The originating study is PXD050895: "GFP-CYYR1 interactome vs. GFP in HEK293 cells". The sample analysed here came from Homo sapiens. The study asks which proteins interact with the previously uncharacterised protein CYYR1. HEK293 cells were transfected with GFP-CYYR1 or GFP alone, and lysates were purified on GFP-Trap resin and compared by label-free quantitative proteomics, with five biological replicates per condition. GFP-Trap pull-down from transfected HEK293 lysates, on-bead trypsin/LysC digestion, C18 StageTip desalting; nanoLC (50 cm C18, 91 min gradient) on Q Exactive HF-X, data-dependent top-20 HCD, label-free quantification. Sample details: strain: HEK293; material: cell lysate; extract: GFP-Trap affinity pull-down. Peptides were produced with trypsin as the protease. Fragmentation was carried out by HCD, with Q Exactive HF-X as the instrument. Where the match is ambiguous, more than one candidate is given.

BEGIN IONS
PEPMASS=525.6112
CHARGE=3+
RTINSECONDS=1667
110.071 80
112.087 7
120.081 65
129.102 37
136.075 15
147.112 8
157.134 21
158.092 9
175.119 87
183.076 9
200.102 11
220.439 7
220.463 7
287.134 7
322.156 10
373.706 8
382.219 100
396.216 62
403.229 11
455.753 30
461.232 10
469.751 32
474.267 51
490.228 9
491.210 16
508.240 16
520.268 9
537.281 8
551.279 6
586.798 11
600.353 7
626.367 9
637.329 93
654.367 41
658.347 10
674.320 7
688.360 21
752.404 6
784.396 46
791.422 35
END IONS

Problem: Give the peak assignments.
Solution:
175.119 y1 +R
403.229 y3 +VE
474.267 y4 +A
637.329 y5 +Y
784.396 y6 +F
461.232 y7²⁺ +H
688.360 y11²⁺
200.102 b2 +AQ
654.367 b6
791.422 b7 +H
396.216 b7²⁺
469.751 b8²⁺ +F
551.279 b9²⁺ +Y
586.798 b10²⁺ +A
158.092 y1-NH3
287.134 y2-NH3
183.076 b2-NH3
110.071 Imm-H
112.087 Imm-R-NH3
120.081 Imm-F
136.075 Imm-Y

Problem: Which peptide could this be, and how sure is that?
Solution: AQLRGQHFYAVER 99%